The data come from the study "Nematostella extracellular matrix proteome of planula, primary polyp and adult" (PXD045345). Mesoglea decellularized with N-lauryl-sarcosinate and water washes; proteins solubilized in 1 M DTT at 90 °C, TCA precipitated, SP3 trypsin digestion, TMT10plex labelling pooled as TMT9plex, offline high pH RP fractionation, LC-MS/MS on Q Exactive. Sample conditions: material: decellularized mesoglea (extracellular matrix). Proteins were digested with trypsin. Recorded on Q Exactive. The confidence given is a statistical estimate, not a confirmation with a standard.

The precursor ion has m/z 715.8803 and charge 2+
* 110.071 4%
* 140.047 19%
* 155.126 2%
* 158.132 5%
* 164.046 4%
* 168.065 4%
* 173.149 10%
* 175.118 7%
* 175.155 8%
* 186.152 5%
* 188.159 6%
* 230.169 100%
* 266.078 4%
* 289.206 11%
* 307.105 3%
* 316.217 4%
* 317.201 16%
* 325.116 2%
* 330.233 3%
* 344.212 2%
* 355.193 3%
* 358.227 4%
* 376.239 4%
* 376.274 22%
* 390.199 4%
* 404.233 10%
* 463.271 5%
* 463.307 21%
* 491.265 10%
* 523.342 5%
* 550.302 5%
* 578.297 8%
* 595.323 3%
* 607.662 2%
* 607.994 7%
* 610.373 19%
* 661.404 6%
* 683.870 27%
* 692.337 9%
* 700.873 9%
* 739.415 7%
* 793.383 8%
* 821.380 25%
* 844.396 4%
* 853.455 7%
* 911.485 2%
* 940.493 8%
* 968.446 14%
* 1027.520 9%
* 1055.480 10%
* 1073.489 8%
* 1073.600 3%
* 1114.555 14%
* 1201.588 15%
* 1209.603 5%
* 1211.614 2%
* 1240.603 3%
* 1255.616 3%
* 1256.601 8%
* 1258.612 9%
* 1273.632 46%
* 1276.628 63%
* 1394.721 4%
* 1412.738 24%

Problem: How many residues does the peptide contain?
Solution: 9 residues long.

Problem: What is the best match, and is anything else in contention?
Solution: (tmt)-SSSSNEFSK(tmt)
Confidence in the match: near certain, 99%

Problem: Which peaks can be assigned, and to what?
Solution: y(1) 376.274, y(2) 463.307, y(3) 610.373, y(4) 739.415, y(5) 853.455, y(6) 940.493, y(7) 1027.520, y(8) 1114.555, b(1) 317.201, b(2) 404.233, b(3) 491.265, b(4) 578.297, b(5) 692.337, b(6) 821.380, b(7) 968.446, b(8) 1055.480, a(1) 289.206, a(2) 376.239, a(3) 463.271, a(4) 550.302, a(6) 793.383, intact tag 230.169

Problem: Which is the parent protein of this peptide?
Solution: Filaggrin-2 (FLG2, Q5D862, Homo sapiens), residues 407 to 415.

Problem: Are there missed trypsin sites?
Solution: No.

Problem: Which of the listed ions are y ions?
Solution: y1, y2, y3, y4, y5, y6, y7 and y8.